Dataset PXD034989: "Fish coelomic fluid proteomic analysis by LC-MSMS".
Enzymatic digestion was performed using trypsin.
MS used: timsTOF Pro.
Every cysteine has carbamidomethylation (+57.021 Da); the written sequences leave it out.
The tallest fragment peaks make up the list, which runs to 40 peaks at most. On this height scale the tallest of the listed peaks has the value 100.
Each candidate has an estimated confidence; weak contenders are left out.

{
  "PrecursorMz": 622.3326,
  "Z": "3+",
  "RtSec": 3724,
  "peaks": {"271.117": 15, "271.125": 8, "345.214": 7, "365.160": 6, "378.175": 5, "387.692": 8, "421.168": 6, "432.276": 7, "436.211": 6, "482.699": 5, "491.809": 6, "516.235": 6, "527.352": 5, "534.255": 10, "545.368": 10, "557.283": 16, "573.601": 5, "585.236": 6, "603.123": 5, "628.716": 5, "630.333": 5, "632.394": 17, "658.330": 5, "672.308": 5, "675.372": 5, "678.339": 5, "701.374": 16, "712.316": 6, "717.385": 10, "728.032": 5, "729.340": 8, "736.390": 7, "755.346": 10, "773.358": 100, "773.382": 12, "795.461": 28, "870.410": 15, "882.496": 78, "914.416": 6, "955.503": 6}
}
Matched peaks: 432.28 [y4], 545.37 [y5 +I], 632.39 [y6 +S], 795.46 [y7 +Y], 882.50 [y8 +S], 557.28 [b5], 658.33 [b6 +T], 773.36 [b7 +D], 870.41 [b8 +P], 527.35 [y5-H2O], 271.13 [b2-NH3], 755.35 [b7-H2O], 378.18 [b7-H2O(2+)], 630.33 [a6]
Candidate peptides:
- MRPTATDPLSYSITIAK (prob. 0.99)
Calculated monoisotopic mass: 1863.9764 Da; Precursor error: -0.2 ppm; Intensity explained: 62%; Backbone bonds with an ion: 9 of 16; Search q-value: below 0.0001; Observed mass: 1863.976 Da